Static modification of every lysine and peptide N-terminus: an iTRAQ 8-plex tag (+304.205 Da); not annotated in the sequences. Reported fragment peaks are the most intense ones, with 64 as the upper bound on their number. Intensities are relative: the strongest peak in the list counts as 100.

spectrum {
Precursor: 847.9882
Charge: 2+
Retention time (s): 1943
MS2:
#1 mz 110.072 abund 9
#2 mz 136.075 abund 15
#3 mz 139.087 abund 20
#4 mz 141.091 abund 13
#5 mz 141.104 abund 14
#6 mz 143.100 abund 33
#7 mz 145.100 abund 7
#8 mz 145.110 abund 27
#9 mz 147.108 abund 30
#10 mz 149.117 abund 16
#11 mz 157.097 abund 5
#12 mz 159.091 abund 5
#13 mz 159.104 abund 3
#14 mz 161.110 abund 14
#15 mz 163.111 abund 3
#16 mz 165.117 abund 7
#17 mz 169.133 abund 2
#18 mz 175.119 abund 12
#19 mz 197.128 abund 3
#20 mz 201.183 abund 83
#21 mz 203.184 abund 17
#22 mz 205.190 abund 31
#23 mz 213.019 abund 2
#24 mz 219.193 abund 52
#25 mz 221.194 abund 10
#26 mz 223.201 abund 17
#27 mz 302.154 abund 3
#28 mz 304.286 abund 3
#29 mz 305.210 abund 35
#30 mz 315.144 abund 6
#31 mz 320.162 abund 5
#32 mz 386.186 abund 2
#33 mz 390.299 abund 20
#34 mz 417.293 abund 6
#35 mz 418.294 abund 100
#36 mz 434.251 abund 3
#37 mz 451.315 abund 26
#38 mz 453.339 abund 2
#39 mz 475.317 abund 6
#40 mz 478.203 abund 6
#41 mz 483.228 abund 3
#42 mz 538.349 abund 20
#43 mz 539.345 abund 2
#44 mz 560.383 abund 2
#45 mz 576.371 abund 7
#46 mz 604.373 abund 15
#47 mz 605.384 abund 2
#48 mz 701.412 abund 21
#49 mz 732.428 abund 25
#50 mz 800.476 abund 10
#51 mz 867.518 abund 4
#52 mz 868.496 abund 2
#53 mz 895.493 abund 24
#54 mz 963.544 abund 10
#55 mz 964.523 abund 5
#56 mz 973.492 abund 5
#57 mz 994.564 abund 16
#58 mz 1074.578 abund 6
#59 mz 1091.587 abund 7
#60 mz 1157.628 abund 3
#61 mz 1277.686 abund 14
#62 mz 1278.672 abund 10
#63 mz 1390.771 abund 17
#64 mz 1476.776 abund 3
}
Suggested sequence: IWQYVYSK - 0.99
Modifications: only the fixed ones
Matched intensity: 43%
Cleavages seen: 7 of 7
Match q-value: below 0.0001
Residues whose order the peaks leave open: none
Peak assignments: 418.294 b1, 305.210 cleaved tag, 451.315 y1, 732.428 b3, 895.493 b4, 701.412 y3, 538.349 y2, 390.299 a1, 994.564 b5, 136.075 immonium Y, 604.373 b2, 1277.686 y7, 800.476 y4, 963.544 y5, 1091.587 y6, 576.371 a2, 1074.578 y6-NH3, 478.203 int WQY, 159.091 immonium W, 1157.628 b6

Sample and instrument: Sampled organism(s): Acanthochromis polyacanthus. Experimental condition: material: whole brain; time: juvenile, 5 weeks old; extract: protein, tryptic peptides, SCX fractionated; mixed channels: control and elevated CO2 (short-term, long-term, inter-generational) for sensitive and tolerant parental phenotypes. Digestion of the proteins employed trypsin. Spectra from Q Exactive HF.